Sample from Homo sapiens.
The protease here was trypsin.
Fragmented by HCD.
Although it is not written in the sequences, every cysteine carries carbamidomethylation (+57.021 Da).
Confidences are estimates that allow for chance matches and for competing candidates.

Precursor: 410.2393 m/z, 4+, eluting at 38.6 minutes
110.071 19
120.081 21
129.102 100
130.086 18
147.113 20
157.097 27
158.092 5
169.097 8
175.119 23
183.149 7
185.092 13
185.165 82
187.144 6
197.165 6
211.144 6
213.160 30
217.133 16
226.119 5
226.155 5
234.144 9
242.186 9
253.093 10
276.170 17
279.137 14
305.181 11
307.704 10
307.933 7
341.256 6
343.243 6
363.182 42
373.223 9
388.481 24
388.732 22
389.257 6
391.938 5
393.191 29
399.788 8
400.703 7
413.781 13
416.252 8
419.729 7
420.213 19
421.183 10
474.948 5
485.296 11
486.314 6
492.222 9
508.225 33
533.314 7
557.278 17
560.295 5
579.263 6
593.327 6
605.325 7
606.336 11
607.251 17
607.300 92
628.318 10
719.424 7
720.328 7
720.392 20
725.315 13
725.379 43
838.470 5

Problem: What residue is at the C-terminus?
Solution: Residue: lysine (K).

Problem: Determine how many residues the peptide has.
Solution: Its length is 15 residues.

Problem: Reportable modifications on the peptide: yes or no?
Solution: No, none to report.

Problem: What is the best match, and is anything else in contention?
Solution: SPFKIKVLPAHDASK (confident, 99%)

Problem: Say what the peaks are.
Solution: 110.071 (H immonium); 120.081 (F immonium); 129.102 (y1-H2O); 130.086 (y1-NH3); 147.113 (y1); 157.097 (a2); 185.092 (b2); 234.144 (y2); 279.137 (y5++); 305.181 (y3); 341.256 (int(IKV)); 363.182 (y7++); 373.223 (int(PFK)); 388.481 (y14++++); 388.732 (y14++++ M+1); 389.257 (int(FKI)); 419.729 (y8++); 420.213 (y4); 421.183 (int(PAHD)); 485.296 (y13+++); 492.222 (int(PAHDA)); 533.314 (y10++)